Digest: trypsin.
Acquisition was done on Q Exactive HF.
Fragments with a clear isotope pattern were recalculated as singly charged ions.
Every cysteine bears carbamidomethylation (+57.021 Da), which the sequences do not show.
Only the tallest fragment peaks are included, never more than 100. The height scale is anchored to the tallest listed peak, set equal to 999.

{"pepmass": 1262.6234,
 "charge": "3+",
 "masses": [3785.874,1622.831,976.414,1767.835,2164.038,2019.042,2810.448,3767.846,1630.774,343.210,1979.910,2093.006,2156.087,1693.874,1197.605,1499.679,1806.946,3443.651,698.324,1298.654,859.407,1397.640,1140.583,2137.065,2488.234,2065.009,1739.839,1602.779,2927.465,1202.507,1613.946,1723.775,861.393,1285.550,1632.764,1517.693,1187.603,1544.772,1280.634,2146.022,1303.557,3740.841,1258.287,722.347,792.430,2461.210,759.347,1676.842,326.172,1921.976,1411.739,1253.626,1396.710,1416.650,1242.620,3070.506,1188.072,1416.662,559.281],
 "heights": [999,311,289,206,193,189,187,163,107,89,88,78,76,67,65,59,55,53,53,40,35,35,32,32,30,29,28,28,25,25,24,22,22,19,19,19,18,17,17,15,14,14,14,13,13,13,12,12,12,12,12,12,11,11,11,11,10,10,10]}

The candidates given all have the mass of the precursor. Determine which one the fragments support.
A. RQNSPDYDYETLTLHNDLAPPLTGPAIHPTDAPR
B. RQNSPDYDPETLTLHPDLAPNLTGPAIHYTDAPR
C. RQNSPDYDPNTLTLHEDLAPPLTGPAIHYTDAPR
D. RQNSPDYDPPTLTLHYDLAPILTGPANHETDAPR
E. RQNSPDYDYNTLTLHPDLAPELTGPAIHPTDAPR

RQNSPDYDPETLTLHPDLAPNLTGPAIHYTDAPR, candidate B.

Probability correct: 0.99
Fragment assignments: 343.210 y3 +APR; 559.281 y5 +TD; 722.347 y6 +Y; 859.407 y7 +H; 1140.583 y10 +PAI; 1197.605 y11 +G; 1298.654 y12 +T; 1411.739 y13 +L; 1622.831 y15 +PN; 1693.874 y16 +A; 1806.946 y17 +L; 1921.976 y18 +D; 2019.042 y19 +P; 2156.087 y20 +H; 2810.448 y26; 1544.772 y28 2+ +YD; 698.324 b6; 861.393 b7 +Y; 976.414 b8 +D; 1202.507 b10 +PE; 1303.557 b11 +T; 1416.650 b12 +L; 1517.693 b13 +T; 759.347 b13 2+; 1630.774 b14 +L; 1767.835 b15 +H; 1979.910 b17 +PD; 2093.006 b18 +L; 2164.038 b19 +A; 1188.072 b21 2+ +PN; 2488.234 b22 +L; 2927.465 b27; 3443.651 b31; 1280.634 y12-H2O; 1676.842 y16-NH3; 1396.710 y26-H2O 2+; 3070.506 y28-H2O; 1285.550 b11-H2O; 1499.679 b13-H2O; 2146.022 b19-H2O; 1602.779 a14; 1739.839 a15; 2065.009 a18; 3785.874 precursor; 326.172 internal PDL